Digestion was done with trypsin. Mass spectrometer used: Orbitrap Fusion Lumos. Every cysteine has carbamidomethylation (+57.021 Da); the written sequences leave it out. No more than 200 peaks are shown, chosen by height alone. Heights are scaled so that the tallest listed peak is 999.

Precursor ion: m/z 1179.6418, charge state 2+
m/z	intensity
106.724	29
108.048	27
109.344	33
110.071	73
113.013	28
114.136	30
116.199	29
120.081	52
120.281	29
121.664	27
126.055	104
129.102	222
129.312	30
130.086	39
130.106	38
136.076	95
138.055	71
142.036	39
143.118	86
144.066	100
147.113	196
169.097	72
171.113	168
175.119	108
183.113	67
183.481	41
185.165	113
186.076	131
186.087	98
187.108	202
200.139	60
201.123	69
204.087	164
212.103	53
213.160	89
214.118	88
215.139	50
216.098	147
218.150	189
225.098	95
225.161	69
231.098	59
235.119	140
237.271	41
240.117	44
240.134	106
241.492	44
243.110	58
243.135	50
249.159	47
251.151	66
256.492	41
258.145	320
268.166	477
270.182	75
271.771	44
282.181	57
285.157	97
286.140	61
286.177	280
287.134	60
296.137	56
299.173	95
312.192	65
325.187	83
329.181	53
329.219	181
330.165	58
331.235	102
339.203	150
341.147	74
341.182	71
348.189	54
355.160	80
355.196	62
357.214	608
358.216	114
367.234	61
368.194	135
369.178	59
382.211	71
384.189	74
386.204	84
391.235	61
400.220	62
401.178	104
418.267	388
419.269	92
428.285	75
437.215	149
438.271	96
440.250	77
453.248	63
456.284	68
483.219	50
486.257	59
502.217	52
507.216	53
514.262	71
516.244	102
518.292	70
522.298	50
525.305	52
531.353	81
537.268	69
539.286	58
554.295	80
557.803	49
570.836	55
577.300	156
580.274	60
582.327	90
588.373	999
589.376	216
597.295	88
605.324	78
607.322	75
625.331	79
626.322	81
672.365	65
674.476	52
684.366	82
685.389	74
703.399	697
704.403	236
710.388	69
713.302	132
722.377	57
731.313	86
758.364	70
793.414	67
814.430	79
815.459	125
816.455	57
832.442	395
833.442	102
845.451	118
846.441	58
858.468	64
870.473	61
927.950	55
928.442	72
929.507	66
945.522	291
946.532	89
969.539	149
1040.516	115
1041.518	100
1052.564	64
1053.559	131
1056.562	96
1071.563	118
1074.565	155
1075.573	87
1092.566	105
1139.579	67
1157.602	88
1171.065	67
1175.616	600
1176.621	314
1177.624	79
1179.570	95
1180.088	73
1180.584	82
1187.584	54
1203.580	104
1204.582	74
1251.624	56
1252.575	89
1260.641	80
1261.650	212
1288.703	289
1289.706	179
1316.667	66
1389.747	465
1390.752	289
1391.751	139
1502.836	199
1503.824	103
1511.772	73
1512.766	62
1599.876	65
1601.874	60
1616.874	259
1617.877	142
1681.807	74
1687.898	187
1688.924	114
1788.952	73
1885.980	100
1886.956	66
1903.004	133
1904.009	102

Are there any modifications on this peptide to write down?
Yes, the peptide is modified: deamidation on N17.

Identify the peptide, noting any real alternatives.
VSVAVNTANLTITEIEN[Deamidated]GISLAK [99%]

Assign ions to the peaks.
[(588.373, "y6"), (703.399, "y7"), (357.214, "b4"), (1175.616, "y11"), (268.166, "b3-H2O"), (1389.747, "y13"), (832.442, "y8"), (418.267, "y4"), (258.145, "internal-SVA"), (1176.621, "y11+i"), (945.522, "y9"), (1390.752, "y13+i"), (1288.703, "y12"), (286.177, "b3"), (1616.874, "y15"), (704.403, "y7+i"), (129.102, "y1-H2O"), (589.376, "y6+i"), (187.108, "b2"), (1502.836, "y14"), (147.113, "y1"), (218.150, "y2"), (1687.898, "y16"), (329.219, "a4"), (1289.706, "y12+i"), (171.113, "internal-VA"), (1074.565, "y10"), (339.203, "b4-H2O"), (969.539, "b10"), (216.098, "internal-NT"), (1617.877, "y15+i"), (1391.751, "y13+2i"), (1903.004, "y18"), (1053.559, "b11-NH3"), (358.216, "b4+i"), (240.134, "internal-SVA-H2O"), (401.178, "internal-NTAN"), (1904.009, "y18+i"), (331.235, "y3"), (833.442, "y8+i"), (1885.980, "y18-NH3"), (186.087, "internal-AN"), (285.157, "internal-AVN"), (438.271, "b5-H2O"), (1056.562, "y10-H2O"), (299.173, "internal-ANL"), (419.269, "y4+i"), (946.532, "y9+i"), (1157.602, "y11-H2O"), (214.118, "internal-VN"), (1075.573, "y10+i"), (143.118, "internal-VA-CO"), (386.204, "internal-AVNT"), (531.353, "y5"), (1177.624, "y11+2i"), (814.430, "y8-H2O"), (428.285, "a5"), (270.182, "internal-VAV"), (685.389, "y7-H2O"), (1788.952, "y17"), (169.097, "b2-H2O"), (201.123, "y2-NH3"), (456.284, "b5"), (400.220, "internal-TANL"), (286.140, "internal-N[Deamidated]GI"), (200.139, "y2-H2O"), (287.134, "internal-NTA"), (231.098, "internal-TE"), (329.181, "internal-NLT"), (215.139, "internal-LT"), (243.135, "internal-EI"), (130.086, "y1-NH3"), (130.106, "y1-H2O+i")]

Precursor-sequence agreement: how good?
Taking 1179.6418 as the calculated m/z, the error equals 0.0 ppm.

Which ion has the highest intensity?
It is y6 at m/z 588.373: the last 6 residues (GISLAK), charge 1+.

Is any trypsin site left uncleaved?
No missed cleavages.